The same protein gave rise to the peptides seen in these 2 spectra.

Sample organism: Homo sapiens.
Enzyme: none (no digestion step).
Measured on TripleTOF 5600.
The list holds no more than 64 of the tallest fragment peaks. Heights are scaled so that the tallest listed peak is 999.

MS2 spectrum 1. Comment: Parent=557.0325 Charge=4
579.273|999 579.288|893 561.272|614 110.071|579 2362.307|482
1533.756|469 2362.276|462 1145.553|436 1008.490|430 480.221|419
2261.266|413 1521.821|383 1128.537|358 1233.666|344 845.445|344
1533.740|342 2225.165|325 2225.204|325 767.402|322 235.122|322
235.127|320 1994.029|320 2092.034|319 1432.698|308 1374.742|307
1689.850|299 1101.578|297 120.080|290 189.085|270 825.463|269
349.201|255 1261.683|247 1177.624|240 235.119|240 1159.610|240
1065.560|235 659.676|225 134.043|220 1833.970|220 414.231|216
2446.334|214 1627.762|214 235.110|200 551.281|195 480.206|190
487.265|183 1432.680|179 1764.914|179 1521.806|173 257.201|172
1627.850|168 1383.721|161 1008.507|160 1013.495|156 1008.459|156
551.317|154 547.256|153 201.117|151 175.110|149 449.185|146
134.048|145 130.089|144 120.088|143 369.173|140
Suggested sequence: HPSTGVITTVSHYLDREVVD (prob. 0.90)
Annotation:
H immonium	110.071
y1	134.043
b2	235.119
b5	480.221
b6-H2O	561.272
b6	579.288
y7	845.445
y8	1008.507
y9-NH3	1128.537
y9	1145.553
y12	1432.698
y13	1533.756
b16	1764.914

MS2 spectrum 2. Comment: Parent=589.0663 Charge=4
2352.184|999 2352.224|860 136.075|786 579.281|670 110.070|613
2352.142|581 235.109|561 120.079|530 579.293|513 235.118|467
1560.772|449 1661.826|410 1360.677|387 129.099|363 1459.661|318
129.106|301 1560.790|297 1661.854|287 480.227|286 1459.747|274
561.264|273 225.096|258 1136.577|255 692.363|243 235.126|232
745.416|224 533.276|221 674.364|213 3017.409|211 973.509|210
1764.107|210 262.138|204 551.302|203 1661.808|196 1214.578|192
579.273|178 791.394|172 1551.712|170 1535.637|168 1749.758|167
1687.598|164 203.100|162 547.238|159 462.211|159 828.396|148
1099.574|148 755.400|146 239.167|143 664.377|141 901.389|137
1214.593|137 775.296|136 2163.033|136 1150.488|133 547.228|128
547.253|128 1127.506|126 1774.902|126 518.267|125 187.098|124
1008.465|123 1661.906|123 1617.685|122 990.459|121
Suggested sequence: HPSTGVITTVSHYLDREVVDK (prob. 0.99)
Annotation:
H immonium	110.070
Y immonium	136.075
b4-H2O^2	203.100
b2	235.118
y2	262.138
b5-H2O	462.211
b5	480.227
b6-H2O	561.264
b6	579.293
a7	664.377
b7-H2O	674.364
b7	692.363
y6	745.416
y8	973.509
y20-H2O^2	1099.574
y9	1136.577
y11	1360.677
y12	1459.747
y13	1560.790
y14	1661.854
y15	1774.902

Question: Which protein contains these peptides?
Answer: Desmocollin-3 (DSC3, Q14574).

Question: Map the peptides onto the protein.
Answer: HPSTGVITTVSHYLDREVVD (298-317), HPSTGVITTVSHYLDREVVDK (298-318).

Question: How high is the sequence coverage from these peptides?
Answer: The peptides include 21 of the 896 residues of the protein (2%).